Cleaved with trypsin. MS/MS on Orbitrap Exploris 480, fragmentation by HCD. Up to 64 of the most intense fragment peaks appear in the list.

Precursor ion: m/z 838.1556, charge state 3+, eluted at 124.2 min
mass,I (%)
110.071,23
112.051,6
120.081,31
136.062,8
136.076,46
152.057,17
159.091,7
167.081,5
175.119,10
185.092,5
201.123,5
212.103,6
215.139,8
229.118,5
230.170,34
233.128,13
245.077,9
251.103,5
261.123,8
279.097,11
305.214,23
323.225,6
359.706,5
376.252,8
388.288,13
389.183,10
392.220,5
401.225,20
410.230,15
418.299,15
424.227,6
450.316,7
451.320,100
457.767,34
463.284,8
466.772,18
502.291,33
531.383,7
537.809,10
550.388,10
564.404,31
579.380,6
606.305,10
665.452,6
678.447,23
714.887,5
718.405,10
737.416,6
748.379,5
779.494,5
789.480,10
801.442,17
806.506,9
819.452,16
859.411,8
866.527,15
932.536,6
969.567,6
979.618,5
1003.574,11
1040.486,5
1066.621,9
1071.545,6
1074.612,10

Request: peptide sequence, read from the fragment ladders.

Neutral precursor mass: 2511.445 Da, from m/z 838.1556 at charge 3+.

y ladder (C-terminus first), start = water + proton (19.018):
y1 451.320: +432.302 = K(+304.21)
y2 564.404: +113.084 = L/I
y3 665.452: +101.048 = T
y4 779.494: +114.042 = N
y5 866.527: +87.033 = S
y6 979.618: +113.091 = L/I
From the last y ion to the intact peptide (MH+): 1532.83 = unidentified residues

Beginning at a proton (1.007), read the b ions from the N-terminus:
b1 376.252: +375.245 = A with the terminal +304.21
b2 463.284: +87.032 = S
b? 718.405: +255.121 = unidentified residues
b? 819.452: +101.047 = T
b? 932.536: +113.084 = L/I
b? 1003.574: +71.038 = A
b? 1074.612: +71.038 = A

From b 1074.612, y 979.618 and the neutral mass: 459.23 = unidentified residues

The steps fix (tmtpro)-AS{255.121}TLAA{459.23}LSNTLK(tmtpro), where a mass stands for residues that they leave open. I and L are not distinguished.

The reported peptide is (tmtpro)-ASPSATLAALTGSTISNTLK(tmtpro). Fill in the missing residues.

255.121 = PSA (calculated 255.122)
459.23 = LTGST (calculated 459.233)
Total: 2511.441 Da calculated, 2511.445 Da from the precursor.

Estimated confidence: firm
Assignments: 305.214 is intact tag | 376.252 is b1 | 451.320 is y1 | 463.284 is b2 | 564.404 is y2 | 665.452 is y3 | 718.405 is b5 | 779.494 is y4 | 801.442 is b6-H2O | 819.452 is b6 | 866.527 is y5 | 932.536 is b7 | 979.618 is y6 | 1003.574 is b8 | 1074.612 is b9